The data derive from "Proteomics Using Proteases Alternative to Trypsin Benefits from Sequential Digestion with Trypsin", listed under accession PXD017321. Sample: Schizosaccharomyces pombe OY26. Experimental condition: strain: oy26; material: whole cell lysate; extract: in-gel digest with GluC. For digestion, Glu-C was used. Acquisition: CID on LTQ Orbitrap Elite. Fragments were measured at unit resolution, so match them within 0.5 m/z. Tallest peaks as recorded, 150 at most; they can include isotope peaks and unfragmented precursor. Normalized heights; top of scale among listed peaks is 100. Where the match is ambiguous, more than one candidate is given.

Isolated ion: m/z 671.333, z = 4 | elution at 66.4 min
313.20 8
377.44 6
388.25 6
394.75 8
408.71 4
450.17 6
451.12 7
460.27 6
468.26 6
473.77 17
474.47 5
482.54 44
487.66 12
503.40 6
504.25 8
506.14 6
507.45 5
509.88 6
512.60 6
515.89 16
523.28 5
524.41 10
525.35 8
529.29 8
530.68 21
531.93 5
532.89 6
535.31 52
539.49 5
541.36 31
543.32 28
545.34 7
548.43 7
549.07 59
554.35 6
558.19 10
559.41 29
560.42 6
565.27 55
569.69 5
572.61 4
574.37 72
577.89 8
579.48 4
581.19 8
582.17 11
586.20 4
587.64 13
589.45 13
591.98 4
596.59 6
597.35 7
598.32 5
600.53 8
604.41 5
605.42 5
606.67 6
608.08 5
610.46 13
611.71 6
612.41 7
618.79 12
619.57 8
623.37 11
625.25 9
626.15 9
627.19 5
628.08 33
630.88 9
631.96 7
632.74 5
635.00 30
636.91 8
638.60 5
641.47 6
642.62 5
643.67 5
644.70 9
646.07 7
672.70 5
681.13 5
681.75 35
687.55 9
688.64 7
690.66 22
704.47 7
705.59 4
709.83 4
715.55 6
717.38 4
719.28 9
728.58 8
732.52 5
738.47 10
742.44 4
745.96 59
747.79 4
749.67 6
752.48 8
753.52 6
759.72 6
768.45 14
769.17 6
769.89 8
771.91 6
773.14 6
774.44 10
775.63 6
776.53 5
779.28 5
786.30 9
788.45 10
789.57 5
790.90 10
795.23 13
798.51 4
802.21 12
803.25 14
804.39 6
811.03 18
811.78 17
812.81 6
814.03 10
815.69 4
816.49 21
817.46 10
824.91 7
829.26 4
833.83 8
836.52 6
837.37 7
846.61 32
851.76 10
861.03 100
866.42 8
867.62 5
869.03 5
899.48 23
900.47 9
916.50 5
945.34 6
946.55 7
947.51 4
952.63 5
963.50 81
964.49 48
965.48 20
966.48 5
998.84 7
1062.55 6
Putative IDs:
- SPKFVKSGDAC(+57.02)IAKMVPSKPM(+15.99)C(+57.02)VE	0.98
Mods: carbamidomethylation on C11, oxidation on M21 and carbamidomethylation on C22
Molecular formula: C115H192N30O35S4
Calculated mass: 2681.3049 Da
Cleavages seen: 12 of 23
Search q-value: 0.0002
Residues the ladder does not order: S1-K3, G8-D9, A10-C11, I12-A13, K14-M15, K19-E24
Marked peaks: 313.20 b3, 460.27 b4, 473.77 b9²⁺, 482.54 y8²⁺, 541.36 b5-H2O or b15³⁺, 559.41 b5, 560.42 b5 M+1, 574.37 b16³⁺, 589.45 b11²⁺, 681.75 b13²⁺, 687.55 b6, 774.44 b7, 779.28 y6, 790.90 y21³⁺, 811.03 b15²⁺, 866.42 y7, 963.50 y8, 964.49 y8 M+1